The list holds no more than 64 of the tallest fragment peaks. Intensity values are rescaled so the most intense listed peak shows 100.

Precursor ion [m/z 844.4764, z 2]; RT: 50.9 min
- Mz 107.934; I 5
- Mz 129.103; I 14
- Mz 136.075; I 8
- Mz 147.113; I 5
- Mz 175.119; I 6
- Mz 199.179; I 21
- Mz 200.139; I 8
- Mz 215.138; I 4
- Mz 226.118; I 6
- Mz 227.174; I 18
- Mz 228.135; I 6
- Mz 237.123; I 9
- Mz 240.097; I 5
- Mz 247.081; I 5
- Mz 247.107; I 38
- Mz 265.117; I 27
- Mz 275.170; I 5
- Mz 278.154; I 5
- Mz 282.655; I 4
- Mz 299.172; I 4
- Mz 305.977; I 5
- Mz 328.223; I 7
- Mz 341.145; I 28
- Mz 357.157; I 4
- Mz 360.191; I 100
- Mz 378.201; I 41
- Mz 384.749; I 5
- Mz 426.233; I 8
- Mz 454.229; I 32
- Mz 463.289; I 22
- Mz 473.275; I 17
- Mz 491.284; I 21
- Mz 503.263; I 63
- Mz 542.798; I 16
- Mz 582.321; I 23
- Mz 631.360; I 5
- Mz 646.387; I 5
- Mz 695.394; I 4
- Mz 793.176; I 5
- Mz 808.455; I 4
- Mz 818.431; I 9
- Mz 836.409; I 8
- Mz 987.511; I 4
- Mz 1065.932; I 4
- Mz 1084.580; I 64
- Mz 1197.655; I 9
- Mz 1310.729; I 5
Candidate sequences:
  YTIIIPENLKPQMK: confident, 99%
Modifications: none; Elemental formula: C78H130N18O21S; Calculated monoisotopic mass: 1686.9379 Da; Precursor error: +0.2 ppm; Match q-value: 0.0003; Protein match: Cytoplasmic aconitate hydratase (ACO1, P21399); Protein positions: 835-848; Organism: Homo sapiens; Residues the ladder does not order: Y1-T2, E7-L9, P11-Q12
Peak assignments: b(3)-H2O (360.19), y(9) (1084.58), y(4) (503.26), b(3) (378.20), b(2)-H2O (247.11), int. IPEN (454.23), int. PEN (341.15), b(2) (265.12), int. PENLK (582.32), a(4) (463.29), b(4) (491.28), int. II-CO (199.18), int. II (227.17), b(4)-H2O (473.28), y(9)²⁺ (542.80), y(1)-H2O (129.10), y(10) (1197.66), a(2) (237.12), Imm-Y (136.08), int. NL-CO (200.14), int. TII (328.22), int. PQ (226.12), int. NL (228.14), y(5) (631.36), y(11) (1310.73), y(1) (147.11), y(2) (278.15), y(8) (987.51), int. PQM (357.16), int. TI (215.14)

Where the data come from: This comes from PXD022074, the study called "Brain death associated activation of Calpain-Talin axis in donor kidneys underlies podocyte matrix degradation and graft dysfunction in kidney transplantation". Sample from Homo sapiens. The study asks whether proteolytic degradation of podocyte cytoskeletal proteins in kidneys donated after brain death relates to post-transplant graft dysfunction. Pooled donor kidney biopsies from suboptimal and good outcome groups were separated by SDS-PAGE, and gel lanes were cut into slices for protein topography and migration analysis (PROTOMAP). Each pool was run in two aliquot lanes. Sample details: run type: fraction series; material: kidney cortex biopsy, pooled; fraction: gel slice 08. Protein cleavage by trypsin. For these measurements the instrument was Q Exactive HF.